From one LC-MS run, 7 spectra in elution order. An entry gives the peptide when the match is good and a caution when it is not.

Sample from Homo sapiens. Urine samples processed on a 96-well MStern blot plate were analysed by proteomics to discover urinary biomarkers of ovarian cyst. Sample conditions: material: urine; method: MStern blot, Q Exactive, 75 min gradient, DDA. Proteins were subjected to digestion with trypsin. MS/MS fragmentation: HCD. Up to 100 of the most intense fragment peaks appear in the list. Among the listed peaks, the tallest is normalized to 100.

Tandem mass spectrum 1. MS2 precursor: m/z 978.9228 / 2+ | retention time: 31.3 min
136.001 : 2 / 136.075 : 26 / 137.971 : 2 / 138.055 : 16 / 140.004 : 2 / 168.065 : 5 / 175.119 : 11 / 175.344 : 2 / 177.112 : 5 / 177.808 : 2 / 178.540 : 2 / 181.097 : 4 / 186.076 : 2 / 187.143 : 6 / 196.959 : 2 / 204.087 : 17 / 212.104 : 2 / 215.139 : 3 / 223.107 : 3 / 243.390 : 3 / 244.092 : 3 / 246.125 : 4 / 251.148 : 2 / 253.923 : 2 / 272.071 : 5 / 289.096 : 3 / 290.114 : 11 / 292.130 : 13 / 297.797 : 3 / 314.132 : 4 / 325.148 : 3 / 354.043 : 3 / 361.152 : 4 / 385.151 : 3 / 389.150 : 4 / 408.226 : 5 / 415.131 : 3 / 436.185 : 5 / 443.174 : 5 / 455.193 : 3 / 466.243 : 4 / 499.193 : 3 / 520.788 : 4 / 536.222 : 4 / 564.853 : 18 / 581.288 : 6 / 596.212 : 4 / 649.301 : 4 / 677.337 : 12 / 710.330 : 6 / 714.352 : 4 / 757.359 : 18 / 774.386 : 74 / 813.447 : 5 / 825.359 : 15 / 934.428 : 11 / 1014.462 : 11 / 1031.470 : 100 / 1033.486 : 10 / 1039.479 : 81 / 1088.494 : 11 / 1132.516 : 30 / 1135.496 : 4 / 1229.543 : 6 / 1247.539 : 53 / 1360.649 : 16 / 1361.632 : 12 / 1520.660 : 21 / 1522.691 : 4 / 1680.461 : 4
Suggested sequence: GSYQC[+57.0215]IDTPC[+57.0215]PPNYQR picked at isotope +1 (probable)
Species: Homo sapiens
Fragment assignments:
| m/z | ion |
|---|---|
| 1031.470 | y8 |
| 774.386 | y6 |
| 1247.539 | y10 |
| 1132.516 | y9 |
| 136.075 | immonium Y |
| 1520.660 | y12 |
| 757.359 | y6-NH3 |
| 1360.649 | y11 |
| 292.130 | int YQ |
| 677.337 | y5 |
| 934.428 | y7 |
| 290.114 | b3-H2O |
| 175.119 | y1 |
| 1014.462 | y8-NH3 |
| 1229.543 | y10-H2O |
| 436.185 | b4 |
| 389.150 | int C[+57.0215]ID |
| 314.132 | int DTP |
| 596.212 | b5 |
| 466.243 | y3 |
| 289.096 | int QC[+57.0215] |
| 212.104 | int PN |

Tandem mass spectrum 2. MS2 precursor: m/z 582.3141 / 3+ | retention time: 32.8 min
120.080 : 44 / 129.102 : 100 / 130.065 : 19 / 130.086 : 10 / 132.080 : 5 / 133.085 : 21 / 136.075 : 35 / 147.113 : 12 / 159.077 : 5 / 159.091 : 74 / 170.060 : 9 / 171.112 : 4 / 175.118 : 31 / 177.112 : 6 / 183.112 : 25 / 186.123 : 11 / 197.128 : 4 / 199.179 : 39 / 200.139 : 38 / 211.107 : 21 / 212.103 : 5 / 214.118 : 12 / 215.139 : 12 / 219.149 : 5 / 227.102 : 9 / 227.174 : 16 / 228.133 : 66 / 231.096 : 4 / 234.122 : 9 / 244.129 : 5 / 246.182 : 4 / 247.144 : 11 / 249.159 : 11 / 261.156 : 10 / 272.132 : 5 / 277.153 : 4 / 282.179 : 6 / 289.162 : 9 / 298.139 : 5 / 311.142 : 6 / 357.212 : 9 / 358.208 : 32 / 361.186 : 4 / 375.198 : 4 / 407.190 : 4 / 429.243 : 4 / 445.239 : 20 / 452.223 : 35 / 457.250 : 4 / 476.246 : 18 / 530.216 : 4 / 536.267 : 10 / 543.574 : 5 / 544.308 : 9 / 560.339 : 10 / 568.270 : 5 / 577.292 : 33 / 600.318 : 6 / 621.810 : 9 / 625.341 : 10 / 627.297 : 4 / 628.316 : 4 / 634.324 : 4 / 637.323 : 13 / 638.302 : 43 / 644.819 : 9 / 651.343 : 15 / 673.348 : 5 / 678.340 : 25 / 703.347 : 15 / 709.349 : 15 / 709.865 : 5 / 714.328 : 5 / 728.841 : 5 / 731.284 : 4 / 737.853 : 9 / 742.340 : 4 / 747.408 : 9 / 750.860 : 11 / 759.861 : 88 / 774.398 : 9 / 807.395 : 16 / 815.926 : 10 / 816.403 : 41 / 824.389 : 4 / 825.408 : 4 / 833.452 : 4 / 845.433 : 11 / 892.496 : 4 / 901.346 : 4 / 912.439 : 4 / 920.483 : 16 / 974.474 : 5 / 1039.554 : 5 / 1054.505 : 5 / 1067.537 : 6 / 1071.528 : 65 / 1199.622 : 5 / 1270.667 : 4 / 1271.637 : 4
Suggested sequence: LNVFAKPEATEVSPNK picked at isotope +1 (probable)
Species: Homo sapiens
Fragment assignments:
| m/z | ion |
|---|---|
| 129.102 | y1-H2O |
| 228.133 | b2 |
| 1071.528 | y10 |
| 120.080 | immonium F |
| 200.139 | a2 |
| 358.208 | y3 |
| 211.107 | b2-NH3 |
| 445.239 | y4 |
| 214.118 | y4-H2O++ |
| 147.113 | y1 |
| 845.433 | y8 |
| 815.926 | y15++ |
| 536.267 | y10++ |
| 130.086 | y1-NH3 |
| 261.156 | y2 |
| 774.398 | y7 |
| 544.308 | y5 |
| 600.318 | y11++ |
| 1199.622 | y11 |
| 298.139 | int PEA |
| 673.348 | y6 |
| 244.129 | y2-NH3 |
| 1054.505 | y10-NH3 |
| 974.474 | y9 |
| 1270.667 | y12 |
| 361.186 | int NVF |
| 627.297 | int PEATEV |

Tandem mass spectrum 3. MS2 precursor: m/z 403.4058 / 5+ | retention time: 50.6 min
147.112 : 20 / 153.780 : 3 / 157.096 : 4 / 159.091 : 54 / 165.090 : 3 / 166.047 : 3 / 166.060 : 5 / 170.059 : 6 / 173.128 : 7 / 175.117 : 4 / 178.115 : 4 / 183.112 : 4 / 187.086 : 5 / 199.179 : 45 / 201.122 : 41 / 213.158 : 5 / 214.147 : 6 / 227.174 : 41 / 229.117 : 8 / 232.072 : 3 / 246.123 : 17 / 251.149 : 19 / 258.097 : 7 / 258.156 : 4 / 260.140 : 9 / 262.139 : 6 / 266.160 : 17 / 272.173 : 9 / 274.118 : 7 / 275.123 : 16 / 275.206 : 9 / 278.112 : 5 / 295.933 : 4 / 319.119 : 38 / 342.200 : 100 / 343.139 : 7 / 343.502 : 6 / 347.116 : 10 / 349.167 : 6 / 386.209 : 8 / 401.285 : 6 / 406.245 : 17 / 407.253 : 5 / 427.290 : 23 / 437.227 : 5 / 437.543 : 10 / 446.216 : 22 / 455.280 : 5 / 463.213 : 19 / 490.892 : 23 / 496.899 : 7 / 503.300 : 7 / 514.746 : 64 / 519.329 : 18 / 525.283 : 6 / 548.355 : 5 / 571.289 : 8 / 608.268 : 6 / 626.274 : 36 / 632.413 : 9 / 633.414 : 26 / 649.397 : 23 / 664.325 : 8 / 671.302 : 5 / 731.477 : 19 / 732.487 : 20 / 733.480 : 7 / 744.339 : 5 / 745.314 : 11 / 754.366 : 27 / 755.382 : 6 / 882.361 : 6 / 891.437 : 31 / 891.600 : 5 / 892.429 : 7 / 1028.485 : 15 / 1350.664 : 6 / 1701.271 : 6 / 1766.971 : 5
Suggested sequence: LLDIAC[+57.0215]WIHHKYNSDK (confident)
Species: Homo sapiens
Fragment assignments:
| m/z | ion |
|---|---|
| 342.200 | b3 |
| 514.746 | y8++ |
| 159.091 | immonium W |
| 199.179 | a2 |
| 227.174 | b2 |
| 201.122 | int LD-CO |
| 319.119 | int C[+57.0215]W-CO |
| 626.274 | y5 |
| 891.437 | y7 |
| 754.366 | y6 |
| 427.290 | a4 |
| 446.216 | y7++ |
| 147.112 | y1 |
| 251.149 | int IH |
| 463.213 | y4 |
| 266.160 | int HK |
| 275.123 | int HH |
| 1028.485 | y8 |
| 347.116 | int C[+57.0215]W |
| 664.325 | y10++ |
| 229.117 | int LD |
| 571.289 | y9++ |
| 262.139 | y2 |
| 608.268 | y5-H2O |
| 349.167 | y3 |
| 343.502 | y8+++ |
| 437.227 | int WIH |
| 455.280 | b4 |
| 744.339 | y11++ |
| 278.112 | int YN |
| 232.072 | int AC[+57.0215] |

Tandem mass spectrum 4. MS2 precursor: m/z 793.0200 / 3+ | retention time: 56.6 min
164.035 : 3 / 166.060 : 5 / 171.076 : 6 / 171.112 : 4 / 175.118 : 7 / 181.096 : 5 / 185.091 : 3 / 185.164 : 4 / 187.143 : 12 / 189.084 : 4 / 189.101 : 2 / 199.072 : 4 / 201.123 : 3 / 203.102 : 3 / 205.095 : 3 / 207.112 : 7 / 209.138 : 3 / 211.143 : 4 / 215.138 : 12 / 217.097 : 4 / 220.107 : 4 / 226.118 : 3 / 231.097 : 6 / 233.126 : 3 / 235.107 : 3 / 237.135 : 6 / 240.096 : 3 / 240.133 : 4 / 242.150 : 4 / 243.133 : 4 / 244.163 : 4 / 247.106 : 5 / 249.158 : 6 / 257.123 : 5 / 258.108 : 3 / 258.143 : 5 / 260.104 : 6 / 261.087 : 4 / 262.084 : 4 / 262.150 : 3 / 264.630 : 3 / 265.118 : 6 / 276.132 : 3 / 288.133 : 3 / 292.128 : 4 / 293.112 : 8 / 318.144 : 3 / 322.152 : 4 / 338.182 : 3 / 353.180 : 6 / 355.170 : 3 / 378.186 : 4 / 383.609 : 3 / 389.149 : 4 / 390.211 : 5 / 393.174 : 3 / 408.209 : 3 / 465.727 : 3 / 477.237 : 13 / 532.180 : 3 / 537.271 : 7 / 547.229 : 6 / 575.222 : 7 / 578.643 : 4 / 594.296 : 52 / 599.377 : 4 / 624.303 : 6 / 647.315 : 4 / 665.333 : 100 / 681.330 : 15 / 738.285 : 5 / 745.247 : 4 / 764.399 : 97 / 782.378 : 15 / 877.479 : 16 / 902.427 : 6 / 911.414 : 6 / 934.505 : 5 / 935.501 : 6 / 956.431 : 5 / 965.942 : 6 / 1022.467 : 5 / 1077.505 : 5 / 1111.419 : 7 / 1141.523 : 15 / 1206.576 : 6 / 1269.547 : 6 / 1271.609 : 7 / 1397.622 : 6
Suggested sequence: AGMEWYQTC[+57.0215]SNNGLVAGFQSR picked at isotope +1 (possible); AGMEWYQTC[+57.0215]SNN[+0.9840]GLVAGFQSR (unlikely); AGMEWYQTC[+57.0215]SN[+0.9840]NGLVAGFQSR (unlikely)
Species: Homo sapiens
Fragment assignments (top candidate):
| m/z | ion |
|---|---|
| 665.333 | y6 |
| 764.399 | y7 |
| 594.296 | y5 |
| 877.479 | y8 |
| 575.222 | b5 |
| 175.118 | y1 |
| 537.271 | y4 |
| 547.229 | a5 |
| 260.104 | b3 |
| 935.501 | y9 13C |
| 390.211 | y3 |
| 934.505 | y9 |
| 738.285 | b6 |
| 292.128 | int YQ |
| 389.149 | b4 |
| 647.315 | y6-H2O |
| 261.087 | int ME |
| 262.084 | int TC[+57.0215] |
| 171.112 | int GL |
| 276.132 | int FQ |
| 205.095 | int GF |
| 262.150 | y2 |
| 393.174 | int YQT |

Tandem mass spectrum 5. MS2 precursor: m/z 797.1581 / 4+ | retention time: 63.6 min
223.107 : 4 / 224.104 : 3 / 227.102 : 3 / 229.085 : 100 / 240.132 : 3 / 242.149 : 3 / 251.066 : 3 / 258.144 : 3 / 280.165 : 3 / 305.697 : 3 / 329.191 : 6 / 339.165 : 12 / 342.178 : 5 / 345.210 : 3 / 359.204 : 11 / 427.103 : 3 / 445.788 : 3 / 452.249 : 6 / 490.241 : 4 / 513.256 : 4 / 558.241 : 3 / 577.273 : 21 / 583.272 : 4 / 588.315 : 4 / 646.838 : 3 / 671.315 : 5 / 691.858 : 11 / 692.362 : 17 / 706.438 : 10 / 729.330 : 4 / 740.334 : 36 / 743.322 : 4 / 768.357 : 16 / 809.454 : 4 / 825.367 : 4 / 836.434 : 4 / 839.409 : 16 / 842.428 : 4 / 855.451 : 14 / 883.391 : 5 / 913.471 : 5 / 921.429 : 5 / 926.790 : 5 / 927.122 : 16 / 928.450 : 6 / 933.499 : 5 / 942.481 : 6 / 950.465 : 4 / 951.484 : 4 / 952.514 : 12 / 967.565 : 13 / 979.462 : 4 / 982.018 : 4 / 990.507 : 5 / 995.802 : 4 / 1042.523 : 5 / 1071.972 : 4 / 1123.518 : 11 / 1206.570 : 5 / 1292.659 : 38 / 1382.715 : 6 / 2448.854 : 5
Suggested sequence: EKEDQVLSYINGVTTSKPGVSLVYSMPSR picked at isotope +1 (possible); EKEDQVLSYIN[+0.9840]GVTTSKPGVSLVYSMPSR (unlikely)
The extra dalton could be deamidation or an isotope peak.
Species: Homo sapiens
Fragment assignments (top candidate):
| m/z | ion |
|---|---|
| 1292.659 | y12 |
| 740.334 | y6 |
| 577.273 | y5 |
| 839.409 | y7 |
| 855.451 | y16++ |
| 359.204 | y3 |
| 990.507 | y19++ |
| 933.499 | y18++ |
| 342.178 | y3-NH3 |
| 842.428 | b7 |
| 729.330 | b6 |
| 982.018 | y19-NH3++ |
| 490.241 | y4 |
| 646.838 | y12++ |
| 240.132 | b2-H2O |
| 258.144 | b2 |

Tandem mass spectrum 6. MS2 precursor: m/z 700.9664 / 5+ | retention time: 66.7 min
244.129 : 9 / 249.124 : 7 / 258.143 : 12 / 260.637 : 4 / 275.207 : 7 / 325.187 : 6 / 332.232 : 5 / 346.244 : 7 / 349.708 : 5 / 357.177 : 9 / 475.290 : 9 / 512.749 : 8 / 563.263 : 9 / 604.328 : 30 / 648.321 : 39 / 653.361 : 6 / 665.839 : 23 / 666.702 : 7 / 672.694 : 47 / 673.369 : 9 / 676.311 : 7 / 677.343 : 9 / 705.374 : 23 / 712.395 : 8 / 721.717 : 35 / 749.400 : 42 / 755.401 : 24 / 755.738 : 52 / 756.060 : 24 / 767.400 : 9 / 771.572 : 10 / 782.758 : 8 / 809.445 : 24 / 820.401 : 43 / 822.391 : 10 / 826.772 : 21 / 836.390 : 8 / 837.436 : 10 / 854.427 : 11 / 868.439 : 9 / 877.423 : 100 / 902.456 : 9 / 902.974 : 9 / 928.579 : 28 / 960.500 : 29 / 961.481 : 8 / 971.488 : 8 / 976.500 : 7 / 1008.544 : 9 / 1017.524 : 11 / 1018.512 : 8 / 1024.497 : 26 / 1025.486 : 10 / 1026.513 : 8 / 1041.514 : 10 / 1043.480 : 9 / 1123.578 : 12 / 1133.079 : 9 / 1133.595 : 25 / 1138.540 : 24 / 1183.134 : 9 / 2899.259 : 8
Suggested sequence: LVDKFLEDVKKLYHSEAFTVNFGDTEEAKK (probable)
Species: Homo sapiens
Fragment assignments:
| m/z | ion |
|---|---|
| 877.423 | y8 |
| 755.738 | b19+++ 13C |
| 672.694 | b17+++ |
| 820.401 | y7 |
| 721.717 | b18+++ |
| 604.328 | y5 |
| 960.500 | b8 |
| 1024.497 | y9 |
| 755.401 | b19+++ |
| 1138.540 | y10 |
| 705.374 | y6 |
| 1008.544 | b17++ |
| 475.290 | y4 |
| 244.129 | int DK |
| 512.749 | y9++ |
| 346.244 | y3 |
| 249.124 | int FT |
| 275.207 | y2 |

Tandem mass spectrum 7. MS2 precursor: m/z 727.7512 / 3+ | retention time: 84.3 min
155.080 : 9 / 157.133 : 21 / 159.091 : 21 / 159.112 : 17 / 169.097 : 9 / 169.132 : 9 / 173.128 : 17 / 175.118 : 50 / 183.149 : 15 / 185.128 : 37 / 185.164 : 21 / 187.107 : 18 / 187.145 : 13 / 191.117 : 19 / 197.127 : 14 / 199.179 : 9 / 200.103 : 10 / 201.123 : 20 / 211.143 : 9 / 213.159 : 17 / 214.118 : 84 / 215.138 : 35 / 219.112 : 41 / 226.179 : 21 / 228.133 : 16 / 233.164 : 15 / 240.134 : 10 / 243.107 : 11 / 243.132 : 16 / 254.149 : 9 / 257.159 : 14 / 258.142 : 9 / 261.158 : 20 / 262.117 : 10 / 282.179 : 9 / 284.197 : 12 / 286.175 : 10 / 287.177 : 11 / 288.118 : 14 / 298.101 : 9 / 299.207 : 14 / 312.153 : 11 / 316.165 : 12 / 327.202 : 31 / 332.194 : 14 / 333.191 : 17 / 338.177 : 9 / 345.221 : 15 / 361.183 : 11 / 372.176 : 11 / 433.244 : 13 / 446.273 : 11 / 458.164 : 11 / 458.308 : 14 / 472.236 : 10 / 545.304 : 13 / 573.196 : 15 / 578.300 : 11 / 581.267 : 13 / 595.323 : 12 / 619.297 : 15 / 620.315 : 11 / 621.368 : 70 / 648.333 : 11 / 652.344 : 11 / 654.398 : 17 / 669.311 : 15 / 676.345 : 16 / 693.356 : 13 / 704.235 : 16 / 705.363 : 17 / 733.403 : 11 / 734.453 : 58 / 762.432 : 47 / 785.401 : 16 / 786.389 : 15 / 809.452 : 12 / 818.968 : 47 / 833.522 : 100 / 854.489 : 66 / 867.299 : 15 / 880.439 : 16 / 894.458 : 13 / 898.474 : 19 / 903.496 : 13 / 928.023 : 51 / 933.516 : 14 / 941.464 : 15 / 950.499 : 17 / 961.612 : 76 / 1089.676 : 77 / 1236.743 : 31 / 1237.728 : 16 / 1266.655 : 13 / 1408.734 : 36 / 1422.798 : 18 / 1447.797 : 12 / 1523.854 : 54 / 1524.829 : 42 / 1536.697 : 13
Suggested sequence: GGVLFAITDAFQKVIYLGLR (confident)
Species: Homo sapiens
Fragment assignments:
| m/z | ion |
|---|---|
| 833.522 | y7 |
| 214.118 | b3 |
| 1089.676 | y9 |
| 961.612 | y8 |
| 621.368 | y5 |
| 854.489 | y15++ |
| 734.453 | y6 |
| 1523.854 | y13 |
| 928.023 | y16++ |
| 175.118 | y1 |
| 818.968 | y14++ |
| 762.432 | y13++ |
| 219.112 | int FA |
| 185.128 | int AI |
| 215.138 | int IT |
| 1236.743 | y10 |
| 327.202 | b4 |
| 157.133 | int AI-CO |
| 185.164 | int VL-CO |
| 261.158 | int LF |
| 191.117 | int FA-CO |
| 1422.798 | y12 |
| 213.159 | int VL |
| 654.398 | y11++ |
| 345.221 | y3 |
| 233.164 | int LF-CO |
| 299.207 | a4 |
| 288.118 | int TDA |
| 458.308 | y4 |
| 257.159 | int QK |
| 197.127 | int IT-H2O |
| 332.194 | int LFA |
| 545.304 | b6 |
| 187.145 | int IT-CO |
| 433.244 | int FAIT |
| 1447.797 | b14 |
| 284.197 | int LGL |
| 286.175 | int AIT |